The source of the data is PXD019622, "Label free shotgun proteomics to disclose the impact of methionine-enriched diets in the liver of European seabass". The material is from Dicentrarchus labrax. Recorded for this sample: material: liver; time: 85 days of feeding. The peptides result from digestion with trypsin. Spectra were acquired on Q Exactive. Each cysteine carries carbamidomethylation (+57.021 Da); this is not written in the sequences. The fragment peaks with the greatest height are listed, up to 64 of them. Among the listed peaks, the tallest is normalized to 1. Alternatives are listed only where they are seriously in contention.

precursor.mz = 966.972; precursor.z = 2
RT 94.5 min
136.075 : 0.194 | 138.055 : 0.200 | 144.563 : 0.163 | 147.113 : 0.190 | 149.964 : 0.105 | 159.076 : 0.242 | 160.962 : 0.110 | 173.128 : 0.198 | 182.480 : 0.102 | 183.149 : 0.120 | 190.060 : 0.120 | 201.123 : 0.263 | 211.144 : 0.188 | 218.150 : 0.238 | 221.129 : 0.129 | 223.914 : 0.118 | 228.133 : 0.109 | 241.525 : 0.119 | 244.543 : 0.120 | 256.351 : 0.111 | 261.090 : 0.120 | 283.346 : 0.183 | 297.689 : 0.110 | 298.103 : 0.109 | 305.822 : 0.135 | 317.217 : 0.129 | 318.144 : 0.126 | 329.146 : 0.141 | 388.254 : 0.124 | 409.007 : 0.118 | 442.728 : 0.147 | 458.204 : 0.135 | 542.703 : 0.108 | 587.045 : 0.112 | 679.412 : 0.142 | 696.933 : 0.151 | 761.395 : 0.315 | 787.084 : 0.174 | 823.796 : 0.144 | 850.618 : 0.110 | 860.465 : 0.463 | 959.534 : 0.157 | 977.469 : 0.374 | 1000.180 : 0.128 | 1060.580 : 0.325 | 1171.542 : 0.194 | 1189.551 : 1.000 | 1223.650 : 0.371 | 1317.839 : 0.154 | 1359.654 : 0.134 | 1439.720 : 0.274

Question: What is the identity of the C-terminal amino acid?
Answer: K, that is, lysine.

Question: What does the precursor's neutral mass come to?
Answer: It is 1931.929 Da, since (m/z − 1.00728) × 2 gives that value.

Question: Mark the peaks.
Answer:
147.113: y1
218.150: y2
317.217: y3
388.254: y4
761.395: y7
860.465: y8
959.534: y9
1060.580: y10
1223.650: y11
1439.720: y13
159.076: b2
201.123: y2-NH3
329.146: b4-H2O
136.075: imm. Y

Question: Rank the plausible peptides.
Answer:
#1 GTSTFSEYTVVNQMAVAK 99%

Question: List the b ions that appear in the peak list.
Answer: b2.

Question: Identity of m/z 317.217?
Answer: Identity of m/z 317.217: y3 - the last 3 residues (VAK), charge 1+.